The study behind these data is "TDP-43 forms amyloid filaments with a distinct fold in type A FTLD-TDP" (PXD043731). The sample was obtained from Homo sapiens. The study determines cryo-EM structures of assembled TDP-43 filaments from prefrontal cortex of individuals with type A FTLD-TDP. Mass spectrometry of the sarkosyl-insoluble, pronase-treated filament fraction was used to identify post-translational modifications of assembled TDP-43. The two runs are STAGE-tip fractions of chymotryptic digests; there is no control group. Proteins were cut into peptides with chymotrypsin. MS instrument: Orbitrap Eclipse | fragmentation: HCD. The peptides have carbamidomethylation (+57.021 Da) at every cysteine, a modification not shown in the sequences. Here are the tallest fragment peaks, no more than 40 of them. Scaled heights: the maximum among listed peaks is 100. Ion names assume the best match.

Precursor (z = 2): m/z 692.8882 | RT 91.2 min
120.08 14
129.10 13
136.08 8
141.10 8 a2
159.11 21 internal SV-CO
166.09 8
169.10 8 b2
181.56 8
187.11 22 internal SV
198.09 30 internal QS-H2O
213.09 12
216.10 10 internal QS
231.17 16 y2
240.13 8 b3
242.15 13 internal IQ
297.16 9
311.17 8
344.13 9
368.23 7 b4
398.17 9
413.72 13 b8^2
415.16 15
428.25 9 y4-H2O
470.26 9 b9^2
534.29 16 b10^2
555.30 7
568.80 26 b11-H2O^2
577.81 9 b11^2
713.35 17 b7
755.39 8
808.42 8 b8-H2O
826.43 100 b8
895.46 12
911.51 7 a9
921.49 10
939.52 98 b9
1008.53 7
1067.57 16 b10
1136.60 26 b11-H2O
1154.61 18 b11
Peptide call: APAKTEDLIQSVL
Conf.: very high, 99%
Modifications: none
Monoisotopic mass: 1383.7609 Da
Matched intensity: 77%
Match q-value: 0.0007
Neutral mass: 1383.762 Da
Peptide ends: one end was not made by the enzyme